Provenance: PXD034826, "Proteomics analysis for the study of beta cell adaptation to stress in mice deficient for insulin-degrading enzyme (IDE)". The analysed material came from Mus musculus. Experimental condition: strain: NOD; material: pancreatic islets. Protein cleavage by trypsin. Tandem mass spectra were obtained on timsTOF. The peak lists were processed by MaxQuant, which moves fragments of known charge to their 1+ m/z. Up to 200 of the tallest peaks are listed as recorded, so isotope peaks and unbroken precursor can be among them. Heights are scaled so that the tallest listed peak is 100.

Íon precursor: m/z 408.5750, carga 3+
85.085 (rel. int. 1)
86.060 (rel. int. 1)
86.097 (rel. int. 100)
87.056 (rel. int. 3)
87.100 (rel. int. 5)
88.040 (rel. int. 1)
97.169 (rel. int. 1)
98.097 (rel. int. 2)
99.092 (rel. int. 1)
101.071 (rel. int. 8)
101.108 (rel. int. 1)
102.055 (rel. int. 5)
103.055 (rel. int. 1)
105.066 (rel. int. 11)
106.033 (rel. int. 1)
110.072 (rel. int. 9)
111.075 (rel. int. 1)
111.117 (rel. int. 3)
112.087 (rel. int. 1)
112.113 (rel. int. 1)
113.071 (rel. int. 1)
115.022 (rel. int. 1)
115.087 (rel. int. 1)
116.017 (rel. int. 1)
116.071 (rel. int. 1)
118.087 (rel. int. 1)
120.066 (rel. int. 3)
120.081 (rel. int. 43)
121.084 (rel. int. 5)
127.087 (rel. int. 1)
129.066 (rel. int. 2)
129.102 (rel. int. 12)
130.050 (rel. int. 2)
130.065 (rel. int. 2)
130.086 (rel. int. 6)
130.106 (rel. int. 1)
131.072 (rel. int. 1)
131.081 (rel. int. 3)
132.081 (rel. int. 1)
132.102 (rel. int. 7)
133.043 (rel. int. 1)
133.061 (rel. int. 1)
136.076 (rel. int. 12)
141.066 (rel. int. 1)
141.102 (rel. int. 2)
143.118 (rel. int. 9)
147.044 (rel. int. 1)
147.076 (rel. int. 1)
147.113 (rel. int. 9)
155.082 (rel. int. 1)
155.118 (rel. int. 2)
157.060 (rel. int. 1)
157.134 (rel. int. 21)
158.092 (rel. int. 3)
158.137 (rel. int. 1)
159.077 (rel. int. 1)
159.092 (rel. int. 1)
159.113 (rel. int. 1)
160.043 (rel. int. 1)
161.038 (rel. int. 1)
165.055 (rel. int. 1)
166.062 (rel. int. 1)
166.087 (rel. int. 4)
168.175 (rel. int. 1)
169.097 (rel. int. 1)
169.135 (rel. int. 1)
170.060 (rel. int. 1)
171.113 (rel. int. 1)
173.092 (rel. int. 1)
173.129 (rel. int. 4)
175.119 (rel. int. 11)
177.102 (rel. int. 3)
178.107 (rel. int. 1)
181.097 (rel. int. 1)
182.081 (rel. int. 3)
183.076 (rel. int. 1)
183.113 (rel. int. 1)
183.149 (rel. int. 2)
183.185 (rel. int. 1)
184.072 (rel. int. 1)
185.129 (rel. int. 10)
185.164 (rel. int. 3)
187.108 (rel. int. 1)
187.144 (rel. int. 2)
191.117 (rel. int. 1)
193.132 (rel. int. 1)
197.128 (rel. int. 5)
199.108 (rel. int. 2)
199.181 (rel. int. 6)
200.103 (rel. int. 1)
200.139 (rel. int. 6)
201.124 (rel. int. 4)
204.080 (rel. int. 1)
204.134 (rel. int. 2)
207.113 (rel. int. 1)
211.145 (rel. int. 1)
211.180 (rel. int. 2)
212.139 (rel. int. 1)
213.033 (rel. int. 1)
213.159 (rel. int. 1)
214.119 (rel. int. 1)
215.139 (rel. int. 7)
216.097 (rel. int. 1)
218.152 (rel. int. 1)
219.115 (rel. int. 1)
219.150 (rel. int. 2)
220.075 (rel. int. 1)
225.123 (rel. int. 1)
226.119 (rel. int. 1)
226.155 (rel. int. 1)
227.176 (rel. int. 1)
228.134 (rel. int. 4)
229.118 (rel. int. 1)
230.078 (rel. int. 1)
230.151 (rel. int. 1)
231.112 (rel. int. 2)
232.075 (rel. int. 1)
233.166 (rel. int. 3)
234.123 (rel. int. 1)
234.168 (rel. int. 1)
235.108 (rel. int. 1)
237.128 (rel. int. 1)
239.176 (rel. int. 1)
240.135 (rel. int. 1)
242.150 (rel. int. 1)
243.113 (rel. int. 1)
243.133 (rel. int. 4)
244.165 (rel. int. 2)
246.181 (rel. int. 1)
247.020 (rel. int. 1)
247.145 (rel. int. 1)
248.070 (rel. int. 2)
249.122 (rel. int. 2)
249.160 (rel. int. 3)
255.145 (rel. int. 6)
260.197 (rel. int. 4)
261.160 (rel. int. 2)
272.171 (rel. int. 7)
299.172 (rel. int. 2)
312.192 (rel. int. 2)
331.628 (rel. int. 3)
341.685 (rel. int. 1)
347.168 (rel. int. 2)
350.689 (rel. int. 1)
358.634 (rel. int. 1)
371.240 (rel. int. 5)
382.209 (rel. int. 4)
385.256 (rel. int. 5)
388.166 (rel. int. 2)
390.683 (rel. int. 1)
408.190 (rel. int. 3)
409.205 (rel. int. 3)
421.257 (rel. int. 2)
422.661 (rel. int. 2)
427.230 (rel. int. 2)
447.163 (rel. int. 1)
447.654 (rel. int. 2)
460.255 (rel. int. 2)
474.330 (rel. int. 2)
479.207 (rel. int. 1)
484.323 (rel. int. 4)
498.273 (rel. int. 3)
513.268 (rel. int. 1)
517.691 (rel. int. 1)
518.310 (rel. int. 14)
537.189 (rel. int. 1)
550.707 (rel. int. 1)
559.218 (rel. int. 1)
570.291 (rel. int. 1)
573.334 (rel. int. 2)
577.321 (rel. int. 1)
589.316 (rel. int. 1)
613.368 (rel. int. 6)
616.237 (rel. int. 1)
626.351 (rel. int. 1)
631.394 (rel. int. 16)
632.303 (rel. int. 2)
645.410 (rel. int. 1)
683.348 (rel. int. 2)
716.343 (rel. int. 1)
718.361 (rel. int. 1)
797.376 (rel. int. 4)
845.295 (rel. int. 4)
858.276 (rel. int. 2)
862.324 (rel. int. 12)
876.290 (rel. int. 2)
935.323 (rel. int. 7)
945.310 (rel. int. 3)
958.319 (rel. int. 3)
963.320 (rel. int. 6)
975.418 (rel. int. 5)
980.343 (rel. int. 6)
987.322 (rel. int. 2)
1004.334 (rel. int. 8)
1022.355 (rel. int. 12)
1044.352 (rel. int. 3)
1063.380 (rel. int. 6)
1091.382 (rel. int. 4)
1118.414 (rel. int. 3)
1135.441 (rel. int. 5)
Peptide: (+57.02)-AVAQALEVIPR
Probability correct: 0.70
Precursor neutral mass: 1222.703 Da
What each peak is: 86.097 is immonium L/I | 87.100 is immonium L/I 13C | 101.071 is a1 | 102.055 is immonium E | 112.087 is immonium R-NH3 | 129.066 is b1 | 158.092 is y1-NH3 | 175.119 is y1 | 193.132 is y3++ | 200.139 is a2 | 228.134 is b2 | 255.145 is y2-NH3 | 272.171 is y2 | 299.172 is b3 | 385.256 is y3 | 427.230 is b4 | 484.323 is y4 | 498.273 is b5 | 613.368 is y5